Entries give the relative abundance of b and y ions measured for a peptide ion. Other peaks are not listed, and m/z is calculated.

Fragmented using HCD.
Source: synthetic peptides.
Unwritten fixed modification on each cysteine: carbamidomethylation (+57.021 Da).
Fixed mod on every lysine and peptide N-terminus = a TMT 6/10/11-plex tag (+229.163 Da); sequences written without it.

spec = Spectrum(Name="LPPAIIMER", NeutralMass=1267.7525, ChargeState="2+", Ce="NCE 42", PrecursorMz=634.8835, mz=[175.1190, 304.1616, 343.2543, 415.2336, 435.2020, 440.3070, 463.7600, 548.2861, 608.3969, 661.3702, 721.4810, 732.4073, 829.4600, 834.5651, 926.5128], intensity=[63, 6, 100, 8, 11, 6, 13, 12, 26, 12, 22, 14, 32, 4, 83], label=["y1", "y2", "b1", "y7^2", "y3", "b2", "y8^2", "y4", "b4", "y5", "b5", "y6", "y7", "b6", "y8"])

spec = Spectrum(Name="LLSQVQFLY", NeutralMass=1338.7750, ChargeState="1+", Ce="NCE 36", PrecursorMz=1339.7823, mz=[343.2543, 456.3383, 543.3704, 671.4290, 770.4974, 898.5559, 1045.6244, 1158.7084], intensity=[63, 52, 52, 100, 47, 51, 12, 3], label=["b1", "b2", "b3", "b4", "b5", "b6", "b7", "b8"])

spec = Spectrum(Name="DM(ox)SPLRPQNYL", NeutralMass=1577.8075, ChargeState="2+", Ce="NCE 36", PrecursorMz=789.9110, mz=[295.1652, 345.1971, 409.2082, 473.2549, 492.2325, 579.2646, 634.3195, 642.8320, 724.3637, 789.4014, 790.4206, 903.5047, 945.5025, 1000.5574, 1087.5895, 1170.6139, 1234.6249], intensity=[6, 53, 2, 5, 4, 9, 18, 3, 6, 4, 100, 3, 1, 32, 13, 25, 2], label=["y2", "b1", "y3", "b6^2", "b2", "b3", "y5", "b9^2", "b10^2", "b5", "y6", "y7", "b6", "y8", "y9", "b8", "y10"])

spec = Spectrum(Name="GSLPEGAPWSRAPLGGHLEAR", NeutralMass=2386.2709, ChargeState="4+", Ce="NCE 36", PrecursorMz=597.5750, mz=[175.1190, 246.1561, 287.1917, 313.1745, 341.6852, 370.1959, 374.2237, 375.1987, 475.2643, 487.3078, 516.2794, 584.3605, 588.8334, 625.3416, 632.3495, 634.3307, 682.3631, 684.3671, 713.4031, 714.7147, 719.8857, 725.3891, 739.3846, 768.4120, 770.4246, 773.9155, 809.4341, 824.9540, 837.9448, 841.4617, 852.4686, 853.4648, 881.9755, 902.4661, 949.5214, 950.5050, 950.9925, 1020.5585], intensity=[12, 20, 2, 9, 3, 3, 18, 7, 2, 90, 44, 2, 3, 4, 14, 5, 4, 5, 11, 1, 6, 30, 15, 2, 41, 100, 7, 2, 32, 21, 4, 5, 18, 13, 9, 5, 7, 5], label=["y1", "y2", "b1", "y5^2", "y6^2", "y7^2", "b2", "y3", "y9^2", "b3", "y14^3", "b4", "y11^2", "y5", "y12^2", "y18^3", "y6", "b11^2", "b5", "b19^3", "b12^2", "y13^2", "y7", "b13^2", "b6", "y14^2", "y15^2", "b14^2", "y16^2", "b7", "y8", "b15^2", "b16^2", "y17^2", "y9", "b17^2", "y18^2", "y10"])

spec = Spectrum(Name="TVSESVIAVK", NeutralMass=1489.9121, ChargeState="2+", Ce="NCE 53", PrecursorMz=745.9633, mz=[331.2179, 376.2757, 430.2863, 475.3441, 517.3184, 546.3813, 646.3609, 659.4653, 733.3929, 832.4614, 945.5454], intensity=[100, 33, 37, 11, 30, 9, 41, 3, 41, 7, 2], label=["b1", "y1", "b2", "y2", "b3", "y3", "b4", "y4", "b5", "b6", "b7"])

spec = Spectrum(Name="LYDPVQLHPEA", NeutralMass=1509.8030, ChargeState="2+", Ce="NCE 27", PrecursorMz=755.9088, mz=[219.0975, 316.1503, 343.2543, 453.2092, 506.3176, 566.2933, 598.3373, 621.3445, 646.8636, 694.3519, 711.3849, 718.3973, 817.4657, 890.4730, 945.5243, 1058.6084, 1168.5634, 1195.6672], intensity=[2, 71, 6, 16, 3, 3, 100, 50, 5, 2, 23, 2, 8, 20, 15, 37, 2, 29], label=["y2", "y3", "b1", "y4", "b2", "y5", "b8^2", "b3", "b9^2", "y6", "b10^2", "b4", "b5", "y8", "b6", "b7", "y10", "b8"])

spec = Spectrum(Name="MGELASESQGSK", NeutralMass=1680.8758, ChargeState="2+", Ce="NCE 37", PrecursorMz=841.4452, mz=[361.2107, 376.2757, 418.2321, 463.3078, 476.2509, 520.3292, 547.2748, 648.3878, 660.3588, 731.3959, 735.4199, 864.4624, 947.4705, 951.4944, 1022.5316, 1034.5026, 1135.6156, 1162.5612, 1219.5826, 1264.6582, 1306.6146, 1321.6797], intensity=[37, 49, 20, 23, 1, 44, 100, 20, 60, 46, 51, 46, 34, 43, 36, 15, 24, 14, 8, 4, 9, 23], label=["b1", "y1", "b2", "y2", "y7^2", "y3", "b3", "y4", "b4", "b5", "y5", "y6", "b7", "y7", "y8", "b8", "y9", "b9", "b10", "y10", "b11", "y11"])

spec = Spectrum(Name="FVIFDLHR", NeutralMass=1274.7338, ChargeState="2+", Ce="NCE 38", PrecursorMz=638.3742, mz=[175.1190, 312.1779, 377.2386, 425.2619, 476.3070, 540.2889, 551.3184, 589.3911, 687.3573, 736.4595, 800.4413, 851.4865, 899.5098, 964.5705, 1101.6294], intensity=[85, 10, 46, 100, 39, 4, 3, 25, 7, 7, 10, 71, 13, 18, 6], label=["y1", "y2", "b1", "y3", "b2", "y4", "b7^2", "b3", "y5", "b4", "y6", "b5", "y7", "b6", "b7"])

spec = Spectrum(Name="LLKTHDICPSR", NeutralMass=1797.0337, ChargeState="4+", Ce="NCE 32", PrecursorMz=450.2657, mz=[175.1190, 180.1055, 260.1208, 262.1510, 343.2543, 351.2391, 359.2037, 389.5815, 407.3018, 427.2761, 442.7058, 456.3383, 457.8256, 480.6197, 485.9362, 519.2344, 526.3550, 583.8685, 632.3185, 640.4105, 747.3454, 884.4043], intensity=[17, 3, 4, 3, 5, 12, 51, 100, 20, 9, 3, 1, 55, 4, 1, 50, 15, 62, 22, 8, 17, 1], label=["y1", "y3^2", "y4^2", "y2", "b1", "b5^3", "y3", "b6^3", "b3^2", "b7^3", "y7^2", "b2", "b4^2", "b8^3", "y10^3", "y4", "b5^2", "b6^2", "y5", "b7^2", "y6", "y7"])